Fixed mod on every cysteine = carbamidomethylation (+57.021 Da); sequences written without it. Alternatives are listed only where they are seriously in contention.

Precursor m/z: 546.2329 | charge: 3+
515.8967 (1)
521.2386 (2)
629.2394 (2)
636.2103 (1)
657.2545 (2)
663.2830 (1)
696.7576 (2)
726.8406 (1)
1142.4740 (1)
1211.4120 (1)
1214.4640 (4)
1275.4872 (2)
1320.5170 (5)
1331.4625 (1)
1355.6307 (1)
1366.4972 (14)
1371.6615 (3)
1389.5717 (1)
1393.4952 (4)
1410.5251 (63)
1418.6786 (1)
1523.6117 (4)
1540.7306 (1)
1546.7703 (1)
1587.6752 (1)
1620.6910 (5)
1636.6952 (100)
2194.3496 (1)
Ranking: none found
Measured neutral mass: 1635.677 Da

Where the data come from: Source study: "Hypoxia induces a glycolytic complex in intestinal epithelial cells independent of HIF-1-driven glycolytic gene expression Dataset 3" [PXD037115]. Taxon: Homo sapiens. Caco-2 lysates (1 mg protein) co-immunoprecipitated with Protein A agarose, on-bead digestion, C18 stagetip desalting; Evosep One, 8 cm C18 column, 33 samples/day gradient; Bruker timsTOF Pro, positive mode, PASEF. Sample conditions: strain: Caco-2; material: cells. enzyme=trypsin. The software merged each recognised isotope cluster into one peak at charge 1.